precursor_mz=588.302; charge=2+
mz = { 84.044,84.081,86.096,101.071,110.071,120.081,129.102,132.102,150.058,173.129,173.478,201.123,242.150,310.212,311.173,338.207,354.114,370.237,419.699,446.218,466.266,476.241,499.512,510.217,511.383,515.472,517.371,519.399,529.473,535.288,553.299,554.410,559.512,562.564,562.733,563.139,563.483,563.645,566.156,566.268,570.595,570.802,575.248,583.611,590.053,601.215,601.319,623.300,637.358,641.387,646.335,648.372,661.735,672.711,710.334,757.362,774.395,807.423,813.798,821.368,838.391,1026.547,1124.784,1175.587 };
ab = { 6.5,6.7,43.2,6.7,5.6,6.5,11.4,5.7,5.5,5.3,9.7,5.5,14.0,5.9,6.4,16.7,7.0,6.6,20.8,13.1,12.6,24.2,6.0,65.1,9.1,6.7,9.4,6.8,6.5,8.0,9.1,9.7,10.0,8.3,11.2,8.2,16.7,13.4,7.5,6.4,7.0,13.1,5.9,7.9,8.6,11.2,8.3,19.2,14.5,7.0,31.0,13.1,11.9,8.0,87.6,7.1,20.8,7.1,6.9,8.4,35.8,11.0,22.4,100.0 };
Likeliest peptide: (pyro)-QIIQSIRM(ox)GM (good)
PTMs: cyclisation to pyroglutamate on the N-terminus and oxidation on M8 | Chemical formula: C49H86N14O15S2 | Bonds covered: 7 of 9 | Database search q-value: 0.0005 | Precursor neutral mass: 1174.589 Da | Residues whose order the peaks leave open: Q1-I2, M8-G9
Annotation: 84.044 a1 | 86.096 imm L/I | 101.071 imm Q | 150.058 y1 | 173.129 int SI-CO | 201.123 int SI | 242.150 int IQ | 310.212 a3 | 338.207 b3 | 354.114 y3 | 419.699 y7++ | 446.218 y4-CH4SO | 466.266 b4 | 476.241 y8++ | 510.217 y4 | 535.288 b5-H2O | 553.299 b5 | 623.300 y5 | 646.335 y6-CH4SO | 648.372 b6-H2O | 710.334 y6 | 774.395 y7-CH4SO | 821.368 y7-NH3 | 838.391 y7 | 1026.547 b9 | 1175.587 parent

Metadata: Source organism: Homo sapiens. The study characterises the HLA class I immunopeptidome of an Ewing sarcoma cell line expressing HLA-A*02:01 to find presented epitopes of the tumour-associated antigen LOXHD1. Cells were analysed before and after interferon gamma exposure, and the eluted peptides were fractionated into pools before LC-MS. The sample: run type: fraction series; strain: SK-N-MC expressing HLA-A*02:01; material: cells; health: Ewing sarcoma; treatment: untreated; extract: HLA class I peptides (bb7.2 immunoprecipitation); fraction: 9. No protease was used to prepare these peptides. Spectrometer: Orbitrap Fusion.